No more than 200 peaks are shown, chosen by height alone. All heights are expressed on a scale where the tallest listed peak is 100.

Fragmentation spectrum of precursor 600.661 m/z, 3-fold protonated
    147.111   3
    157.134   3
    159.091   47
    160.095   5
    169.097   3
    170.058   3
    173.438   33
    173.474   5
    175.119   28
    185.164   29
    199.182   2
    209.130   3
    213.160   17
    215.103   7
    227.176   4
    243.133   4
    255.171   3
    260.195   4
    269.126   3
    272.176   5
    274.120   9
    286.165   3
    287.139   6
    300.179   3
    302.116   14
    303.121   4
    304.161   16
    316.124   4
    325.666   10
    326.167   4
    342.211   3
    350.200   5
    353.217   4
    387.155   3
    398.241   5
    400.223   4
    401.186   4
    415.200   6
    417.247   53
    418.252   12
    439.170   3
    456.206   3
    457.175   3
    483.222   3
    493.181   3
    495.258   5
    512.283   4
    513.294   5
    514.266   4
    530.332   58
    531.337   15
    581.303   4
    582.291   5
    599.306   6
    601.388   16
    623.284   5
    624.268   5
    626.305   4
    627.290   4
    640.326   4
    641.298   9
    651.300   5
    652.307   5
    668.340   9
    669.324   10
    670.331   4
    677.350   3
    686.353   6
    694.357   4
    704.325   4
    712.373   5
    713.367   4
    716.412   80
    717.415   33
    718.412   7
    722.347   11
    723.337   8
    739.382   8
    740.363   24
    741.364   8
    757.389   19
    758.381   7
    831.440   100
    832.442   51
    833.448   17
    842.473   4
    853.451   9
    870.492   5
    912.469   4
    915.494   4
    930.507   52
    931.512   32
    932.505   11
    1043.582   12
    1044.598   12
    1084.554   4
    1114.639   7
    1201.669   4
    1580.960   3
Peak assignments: 159.09 imm W | 160.10 imm W iso1 | 175.12 y1 | 185.16 a2 | 199.18 int LI-CO | 209.13 y3^2 | 213.16 b2 | 215.10 int VD | 227.18 int LI | 243.13 int IE | 274.12 int DW-CO | 287.14 y2-NH3 | 302.12 int DW | 303.12 int DW iso1 | 304.16 y2 | 316.12 int NNS | 350.20 y5-NH3^2 | 398.24 b4 | 400.22 y3-NH3 | 401.19 int VDW | 415.20 int DWL | 417.25 y3 | 418.25 y3 iso1 | 495.26 b5-NH3 | 512.28 b5 | 513.29 y4-NH3 | 514.27 int IVDW | 530.33 y4 | 531.34 y4 iso1 | 581.30 b6-H2O | 582.29 b6-NH3 | 668.34 b7-H2O | 669.32 b7-NH3 | 670.33 b7-NH3 iso1 | 686.35 b7 | 716.41 y5 | 717.42 y5 iso1 | 718.41 y5 iso2 | 739.38 b8-H2O | 740.36 b8-NH3 | 741.36 b8-NH3 iso1 | 757.39 b8 | 831.44 y6 | 832.44 y6 iso1 | 833.45 y6 iso2 | 853.45 b9-NH3 | 930.51 y7 | 931.51 y7 iso1 | 1043.58 y8 | 1084.55 b11 | 1114.64 y9 | 1201.67 y10
Best match: VLANNSSAIVDWLIER (99%)
Bond coverage: 13 of 15
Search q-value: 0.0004
Species: Fusobacterium nucleatum
Measured neutral mass: 1798.961 Da

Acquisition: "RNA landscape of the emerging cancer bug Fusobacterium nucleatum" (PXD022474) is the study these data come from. The sample derives from Fusobacterium nucleatum subsp. nucleatum ATCC 23726. Recorded for this sample: strain: ATCC 23726. Proteolysis: trypsin. Recorded with HCD fragmentation (instrument: Orbitrap Fusion).